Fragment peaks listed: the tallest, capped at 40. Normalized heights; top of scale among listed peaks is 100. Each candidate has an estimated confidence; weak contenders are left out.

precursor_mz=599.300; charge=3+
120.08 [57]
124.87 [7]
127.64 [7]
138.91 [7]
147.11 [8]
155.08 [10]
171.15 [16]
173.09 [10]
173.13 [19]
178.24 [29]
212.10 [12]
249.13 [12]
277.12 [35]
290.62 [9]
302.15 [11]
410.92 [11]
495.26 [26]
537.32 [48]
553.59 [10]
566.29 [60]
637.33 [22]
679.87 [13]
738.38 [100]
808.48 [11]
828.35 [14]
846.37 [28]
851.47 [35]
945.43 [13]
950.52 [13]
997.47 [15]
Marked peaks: 120.08 -> F immonium; 147.11 -> y(1); 155.08 -> int(GP); 173.09 -> a(2); 212.10 -> int(PN); 495.26 -> y(5); 566.29 -> y(6); 637.33 -> y(7); 738.38 -> y(8); 828.35 -> b(8)-H2O; 846.37 -> b(8); 851.47 -> y(9); 945.43 -> b(9); 950.52 -> y(10)
Candidate peptides:
- EAFGPNTEVLTAAGAGYK | 90%
Modifications: none; Calculated monoisotopic mass: 1794.8788 Da; Explained intensity: 61%; Backbone bonds with an ion: 7 of 17; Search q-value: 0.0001; Source protein: inositol-phosphate phosphatase (LOC113498047, A0A7E5VZI1); Protein's organism: Trichoplusia ni

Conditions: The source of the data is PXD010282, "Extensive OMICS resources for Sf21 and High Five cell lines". Organisms in this study: Spodoptera frugiperda and Trichoplusia ni. Sample details: strain: High Five; material: cells; extract: tryptic peptides, high pH reversed-phase prefractionated; method: MaxQuant Andromeda peak list, HCD FTMS. Digestion enzyme: trypsin. The peak lists were processed by MaxQuant, which moves fragments of known charge to their 1+ m/z.